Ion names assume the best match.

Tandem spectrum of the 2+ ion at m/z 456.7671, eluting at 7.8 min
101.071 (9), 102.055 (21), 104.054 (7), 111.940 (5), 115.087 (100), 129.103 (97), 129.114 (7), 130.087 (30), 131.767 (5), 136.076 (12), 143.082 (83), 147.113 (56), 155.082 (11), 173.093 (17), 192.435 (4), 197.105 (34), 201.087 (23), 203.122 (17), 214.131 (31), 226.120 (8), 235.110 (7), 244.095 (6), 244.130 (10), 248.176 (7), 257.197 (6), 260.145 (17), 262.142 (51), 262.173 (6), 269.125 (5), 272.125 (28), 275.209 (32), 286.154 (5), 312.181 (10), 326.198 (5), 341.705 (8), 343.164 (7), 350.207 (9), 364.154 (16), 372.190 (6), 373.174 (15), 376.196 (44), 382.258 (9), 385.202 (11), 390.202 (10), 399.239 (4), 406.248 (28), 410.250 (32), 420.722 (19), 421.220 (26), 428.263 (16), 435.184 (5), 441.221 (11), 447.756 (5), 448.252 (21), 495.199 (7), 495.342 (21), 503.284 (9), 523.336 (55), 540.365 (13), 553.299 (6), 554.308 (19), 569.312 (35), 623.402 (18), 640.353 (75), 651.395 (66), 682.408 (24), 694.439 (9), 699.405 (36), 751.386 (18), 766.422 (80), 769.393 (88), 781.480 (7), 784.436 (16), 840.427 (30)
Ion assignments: y1 at 147.113 | y2 at 262.142 | y3 at 390.202 | y4 at 503.284 | y6 at 699.405 | y6++ at 350.207 | y7++ at 428.263 | b2 at 214.131 | b4 at 410.250 | b5 at 523.336 | b5++ at 262.173 | b6 at 651.395 | b6++ at 326.198 | b7 at 766.422 | y1-H2O at 129.103 | y1-NH3 at 130.087 | y2-H2O at 244.130 | y3-H2O at 372.190 | y3-NH3 at 373.174 | b2-NH3 at 197.105 | a4 at 382.258 | a5 at 495.342 | a6 at 623.402 | p-NH3++ at 448.252 | int. PVLQD at 553.299 | immonium Q at 101.071 | immonium R at 129.114
ID: GRPVLQDK
Certainty: 99%
Modified residues: none | Monoisotopic mass: 911.5189 Da | Error: +0.9 ppm | Protein match: DAK2 domain protein (DVU_0980, Q72DE9)
Likely interfering peptide: AAEAYMKK, 2+, precursor 456.24. Ions: b2 at 143.082 | b3 at 272.125 | y2 at 275.209 | b4 at 343.164 | y3 at 406.248 | y4 at 569.312 | y5 at 640.353 | y6 at 769.393 | y7 at 840.427

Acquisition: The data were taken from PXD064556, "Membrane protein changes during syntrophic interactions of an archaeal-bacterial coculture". Species listed for the study: Nitratidesulfovibrio vulgaris str. Hildenborough and Methanococcus maripaludis S2. Sample details: material: whole cells; medium: CCMA medium, anaerobic, 37 °C; time: stationary phase. Protease for the digest: trypsin. The instrument was Orbitrap Exploris 480, and the fragmentation method was HCD.